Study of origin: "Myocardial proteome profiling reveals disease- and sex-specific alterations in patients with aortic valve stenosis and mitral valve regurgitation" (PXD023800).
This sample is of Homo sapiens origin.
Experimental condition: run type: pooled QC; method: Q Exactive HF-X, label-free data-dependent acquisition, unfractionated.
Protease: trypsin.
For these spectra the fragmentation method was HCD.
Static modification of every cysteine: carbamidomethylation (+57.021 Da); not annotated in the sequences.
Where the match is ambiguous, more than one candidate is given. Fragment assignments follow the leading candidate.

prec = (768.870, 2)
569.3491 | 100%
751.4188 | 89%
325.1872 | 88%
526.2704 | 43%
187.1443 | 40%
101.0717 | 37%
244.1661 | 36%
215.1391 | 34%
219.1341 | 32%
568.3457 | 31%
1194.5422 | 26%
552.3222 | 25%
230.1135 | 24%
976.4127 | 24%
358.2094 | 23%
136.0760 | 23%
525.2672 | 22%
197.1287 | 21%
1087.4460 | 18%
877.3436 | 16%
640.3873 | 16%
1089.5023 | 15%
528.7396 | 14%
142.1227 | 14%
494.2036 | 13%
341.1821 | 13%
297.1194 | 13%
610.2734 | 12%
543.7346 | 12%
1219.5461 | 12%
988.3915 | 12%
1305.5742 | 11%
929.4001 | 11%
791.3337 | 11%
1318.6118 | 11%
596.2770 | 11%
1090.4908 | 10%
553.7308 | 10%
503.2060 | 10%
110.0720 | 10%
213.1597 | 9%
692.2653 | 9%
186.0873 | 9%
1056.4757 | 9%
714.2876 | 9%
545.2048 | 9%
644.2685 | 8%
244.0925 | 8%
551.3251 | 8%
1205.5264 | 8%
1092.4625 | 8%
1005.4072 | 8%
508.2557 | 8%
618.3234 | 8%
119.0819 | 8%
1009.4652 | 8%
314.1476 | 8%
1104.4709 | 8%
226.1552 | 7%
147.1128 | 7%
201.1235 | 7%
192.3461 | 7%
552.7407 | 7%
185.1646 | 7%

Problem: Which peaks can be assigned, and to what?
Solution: 101.07 imm(Q), 110.07 imm(H), 136.08 imm(Y), 187.14 a2, 197.13 b2-H2O, 201.12 y2-H2O, 215.14 b2, 219.13 y2, 314.15 int QGQ, 325.19 b3-H2O, 528.74 b9 2+, 610.27 b10 2+, 618.32 y5, 1009.47 y8, 1056.48 b9, 1194.54 y10, 1219.55 b10, 1305.57 y11-NH3, 1318.61 b11

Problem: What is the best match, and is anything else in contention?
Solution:
1) ITQGQFDEHYVLS: 99%

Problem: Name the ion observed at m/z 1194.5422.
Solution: Assignment for m/z 1194.5422: y10, i.e. the last 10 residues (GQFDEHYVLS), charge 1+.

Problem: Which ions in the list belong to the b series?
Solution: b2, b9, b10 and b11.

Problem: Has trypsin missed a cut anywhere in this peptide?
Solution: No missed sites.

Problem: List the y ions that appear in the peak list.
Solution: y2, y5, y8 and y10.